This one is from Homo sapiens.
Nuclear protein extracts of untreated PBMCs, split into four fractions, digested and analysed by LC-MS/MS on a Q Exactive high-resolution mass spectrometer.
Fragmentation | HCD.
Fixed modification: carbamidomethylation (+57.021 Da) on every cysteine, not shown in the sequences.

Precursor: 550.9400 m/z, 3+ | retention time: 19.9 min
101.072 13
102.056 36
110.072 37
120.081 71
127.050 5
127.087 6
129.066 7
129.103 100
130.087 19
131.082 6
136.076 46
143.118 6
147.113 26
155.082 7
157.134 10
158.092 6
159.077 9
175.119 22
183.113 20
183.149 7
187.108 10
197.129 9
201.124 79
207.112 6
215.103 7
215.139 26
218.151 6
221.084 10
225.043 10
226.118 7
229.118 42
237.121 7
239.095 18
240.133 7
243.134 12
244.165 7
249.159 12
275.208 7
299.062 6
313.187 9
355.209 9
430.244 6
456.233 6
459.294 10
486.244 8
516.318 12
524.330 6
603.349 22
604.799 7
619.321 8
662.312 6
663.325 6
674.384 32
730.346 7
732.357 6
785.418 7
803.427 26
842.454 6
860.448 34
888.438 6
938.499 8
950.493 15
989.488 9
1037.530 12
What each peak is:
y(1) +K: 147.113
y(2) +K: 275.208
y(4) +PS: 459.294
y(5) +G: 516.318
y(6) +S: 603.349
y(7) +A: 674.384
y(8) +E: 803.427
y(9) +F: 950.493
y(10) +S: 1037.530
y(12)²⁺ +GN: 604.799
y(13)²⁺ +D: 662.312
b(2) +VE: 229.118
y(1)-H2O: 129.103
y(1)-NH3: 130.087
y(8)-H2O: 785.418
a(2): 201.124
internal-PSK: 313.187
E immonium: 102.056
F immonium: 120.081
Best hit: VEVDGNSFEASGPSKK - 99%
Mods: none
Elemental formula: C70H111N19O27
Theoretical neutral mass: 1649.7897 Da
Cleavages seen: 12 of 15
Taxon: Homo sapiens
Stretches of unproven order: V1-E2, G5-N6, P13-S14